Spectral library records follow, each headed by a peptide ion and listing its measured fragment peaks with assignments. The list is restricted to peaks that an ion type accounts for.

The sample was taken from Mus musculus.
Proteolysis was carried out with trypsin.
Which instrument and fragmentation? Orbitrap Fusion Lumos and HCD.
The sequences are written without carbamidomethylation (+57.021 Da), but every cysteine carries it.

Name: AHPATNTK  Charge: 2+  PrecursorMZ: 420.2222
110.07 16 H immonium
129.10 4 y1-H2O
130.09 2 y1-NH3
141.10 2 int(PA-CO)
147.11 4 y1
169.10 4 int(PA)
181.11 35 a2
209.10 100 b2
216.10 3 int(TN)
230.15 1 y2-H2O
248.16 4 y2
252.13 1 int(PAT-H2O)
270.14 4 int(PAT)
299.14 1 int(TNT-H2O)
316.17 4 y6^2+
317.15 2 int(TNT)
345.18 3 y3-NH3
362.20 7 y3
375.70 2 y7-H2O^2+
384.19 9 int(PATN)
384.70 4 y7^2+
445.24 2 y4-H2O
446.23 2 y4-NH3
463.25 13 y4
485.24 6 int(PATNT)
516.28 1 y5-H2O
534.29 8 y5
613.33 13 y6-H2O
631.34 96 y6
Confidence in the match: 99%